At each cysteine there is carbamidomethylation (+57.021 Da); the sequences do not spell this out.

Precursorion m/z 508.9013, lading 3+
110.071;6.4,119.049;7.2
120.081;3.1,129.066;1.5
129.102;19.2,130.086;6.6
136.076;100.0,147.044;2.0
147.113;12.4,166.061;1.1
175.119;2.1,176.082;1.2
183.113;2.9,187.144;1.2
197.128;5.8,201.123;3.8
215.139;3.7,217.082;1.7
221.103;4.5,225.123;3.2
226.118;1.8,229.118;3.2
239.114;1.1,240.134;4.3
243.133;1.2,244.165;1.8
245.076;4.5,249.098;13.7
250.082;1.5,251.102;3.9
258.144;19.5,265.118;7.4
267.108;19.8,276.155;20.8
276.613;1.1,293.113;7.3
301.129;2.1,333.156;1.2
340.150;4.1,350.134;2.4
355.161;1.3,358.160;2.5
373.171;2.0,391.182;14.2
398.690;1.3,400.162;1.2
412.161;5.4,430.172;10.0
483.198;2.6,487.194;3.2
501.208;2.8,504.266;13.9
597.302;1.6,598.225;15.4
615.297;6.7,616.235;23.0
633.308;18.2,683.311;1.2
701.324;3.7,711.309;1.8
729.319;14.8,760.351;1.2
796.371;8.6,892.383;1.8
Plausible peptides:
* EHYADIYEIDEK	99%
Modified residues: none; Chemical formula: C68H97N15O25; Precursor error: +2.7 ppm; Explained intensity: 88%; Bond coverage: 10 of 11; Measured neutral mass: 1523.682 Da; Residues whose order the peaks leave open: E1-H2
Assignments: 147.11 -> y1, 276.16 -> y2, 391.18 -> y3, 504.27 -> y4, 633.31 -> y5, 796.37 -> y6, 398.69 -> y6²⁺, 267.11 -> b2, 430.17 -> b3, 501.21 -> b4, 616.24 -> b5, 729.32 -> b6, 892.38 -> b7, 129.10 -> y1-H2O, 130.09 -> y1-NH3, 258.14 -> y2-H2O, 373.17 -> y3-H2O, 615.30 -> y5-H2O, 249.10 -> b2-H2O, 412.16 -> b3-H2O, 483.20 -> b4-H2O, 598.23 -> b5-H2O, 711.31 -> b6-H2O, 239.11 -> a2, 701.32 -> a6, 201.12 -> int. DI-CO, 215.14 -> int. EI-CO, 217.08 -> int. DE-CO, 225.12 -> int. EI-H2O, 229.12 -> int. DI, 243.13 -> int. EI, 245.08 -> int. DE, 265.12 -> int. YE-CO, 293.11 -> int. YE, 301.13 -> int. HY, 340.15 -> int. EID-H2O, 350.13 -> int. YAD, 358.16 -> int. EID, 487.19 -> int. HYAD, 110.07 -> immonium H, 136.08 -> immonium Y

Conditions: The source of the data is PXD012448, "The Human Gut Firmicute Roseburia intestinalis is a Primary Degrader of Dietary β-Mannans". Origin (species): Roseburia intestinalis L1-82. Sample details: strain: L1-82; genome: PRJNA30005; medium: YCFA with 0.5% glucose; time: mid-exponential phase. The peptides result from digestion with trypsin. Spectra were recorded on Q Exactive using HCD fragmentation.